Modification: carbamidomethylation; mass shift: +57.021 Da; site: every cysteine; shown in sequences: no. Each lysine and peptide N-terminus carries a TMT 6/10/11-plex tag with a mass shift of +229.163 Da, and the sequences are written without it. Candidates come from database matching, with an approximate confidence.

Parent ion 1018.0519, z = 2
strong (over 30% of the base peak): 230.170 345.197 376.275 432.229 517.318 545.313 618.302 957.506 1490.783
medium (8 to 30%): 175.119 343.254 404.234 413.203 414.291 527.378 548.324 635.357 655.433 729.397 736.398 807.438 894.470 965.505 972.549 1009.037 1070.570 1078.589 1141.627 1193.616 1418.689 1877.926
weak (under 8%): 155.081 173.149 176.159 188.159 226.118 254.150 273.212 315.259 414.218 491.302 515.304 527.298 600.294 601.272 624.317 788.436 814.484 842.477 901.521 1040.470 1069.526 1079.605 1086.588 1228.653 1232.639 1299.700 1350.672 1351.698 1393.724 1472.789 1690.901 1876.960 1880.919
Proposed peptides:
* DSLPSLDLASATSGDK	near certain, 99%
Precursor error: +0.3 ppm
Matched intensity: 67%
Bond coverage: 15 of 15
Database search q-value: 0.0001
Protein: WD repeat-containing protein 44 (Wdr44, Q6NVE8)
Organism: Mus musculus
Peak labels: 376.275 = y1+ | 491.302 = y2+ | 548.324 = y3+ | 635.357 = y4+ | 736.398 = y5+ | 807.438 = y6+ | 894.470 = y7+ | 965.505 = y8+ | 1078.589 = y9+ | 1193.616 = y10+ | 1393.724 = y12+ | 1490.783 = y13+ | 1690.901 = y15+ | 345.197 = b1+ | 432.229 = b2+ | 545.313 = b3+ | 729.397 = b5+ | 842.477 = b6+ | 957.506 = b7+ | 1141.627 = b9+ | 1228.653 = b10+ | 1299.700 = b11+ | 1472.789 = y13-H2O+ | 414.218 = b2-H2O+ | 527.298 = b3-H2O+ | 404.234 = a2+ | 517.318 = a3+ | 814.484 = a6+ | 1009.037 = precursor-H2O++ | 413.203 = PSLD internal | 230.170 = tag ion

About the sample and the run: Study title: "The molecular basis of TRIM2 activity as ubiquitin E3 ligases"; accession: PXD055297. The study's record names Homo sapiens and Mus musculus. Sample details: method: TMT isobaric labelling, high pH reversed-phase fractionation, nanoLC-MS/MS DDA; fraction: fraction 11. Enzymatic digestion was performed using trypsin. MS/MS fragmentation: HCD.